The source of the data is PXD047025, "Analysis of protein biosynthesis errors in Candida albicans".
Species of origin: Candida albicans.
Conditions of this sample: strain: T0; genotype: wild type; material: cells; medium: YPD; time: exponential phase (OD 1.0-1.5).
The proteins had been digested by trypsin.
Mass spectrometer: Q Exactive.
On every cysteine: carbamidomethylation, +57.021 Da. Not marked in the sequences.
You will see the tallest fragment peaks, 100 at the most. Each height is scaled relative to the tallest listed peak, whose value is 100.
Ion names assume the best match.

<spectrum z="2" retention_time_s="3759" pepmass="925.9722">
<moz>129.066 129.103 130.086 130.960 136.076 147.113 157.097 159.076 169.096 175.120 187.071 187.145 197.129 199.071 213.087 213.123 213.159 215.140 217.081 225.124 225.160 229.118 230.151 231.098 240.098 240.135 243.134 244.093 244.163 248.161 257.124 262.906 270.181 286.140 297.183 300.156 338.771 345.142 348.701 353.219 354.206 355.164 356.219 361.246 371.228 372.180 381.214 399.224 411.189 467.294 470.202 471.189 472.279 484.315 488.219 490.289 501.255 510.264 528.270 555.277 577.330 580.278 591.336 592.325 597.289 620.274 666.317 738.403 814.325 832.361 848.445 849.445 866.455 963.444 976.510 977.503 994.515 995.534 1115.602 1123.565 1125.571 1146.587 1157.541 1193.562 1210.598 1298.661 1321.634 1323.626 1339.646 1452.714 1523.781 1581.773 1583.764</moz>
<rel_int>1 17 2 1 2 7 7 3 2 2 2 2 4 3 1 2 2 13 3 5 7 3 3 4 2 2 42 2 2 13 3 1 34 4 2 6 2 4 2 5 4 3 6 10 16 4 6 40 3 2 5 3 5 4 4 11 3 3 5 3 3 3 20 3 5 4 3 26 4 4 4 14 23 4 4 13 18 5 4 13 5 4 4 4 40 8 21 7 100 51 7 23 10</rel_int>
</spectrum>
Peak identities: 147.113 [y1], 248.161 [y2], 361.246 [y3], 490.289 [y4], 591.336 [y5], 738.403 [y6], 866.455 [y7], 994.515 [y8], 1123.565 [y9], 1210.598 [y10], 1339.646 [y11], 1452.714 [y12], 1581.773 [y13], 157.097 [b2], 270.181 [b3], 399.224 [b4], 130.086 [y1-NH3], 230.151 [y2-H2O], 472.279 [y4-H2O], 848.445 [y7-H2O], 849.445 [y7-NH3], 976.510 [y8-H2O], 977.503 [y8-NH3], 1193.562 [y10-NH3], 597.289 [y10-NH3++], 1321.634 [y11-H2O], 381.214 [b4-H2O], 129.103 [a2], 371.228 [a4], 187.145 [internal LT-CO], 197.129 [internal LT-H2O], 199.071 [internal ES-H2O], 213.087 [internal TE-H2O], 213.159 [internal VI], 215.140 [internal LT], 217.081 [internal ES], 225.124 [internal IE-H2O], 231.098 [internal TE], 243.134 [internal IE], 257.124 [internal QQ], 345.142 [internal SEQ], 356.219 [internal IEI]
Matches:
1. GVIEIESEQQFTELTK (high)
Modified residues: none | Calculated monoisotopic mass: 1849.9309 Da | Protein: Monothiol glutaredoxin (GRX3, Q5AF81) | Protein's organism: Candida albicans | Neutral mass: 1849.930 Da | Order not shown by the fragments: G1-V2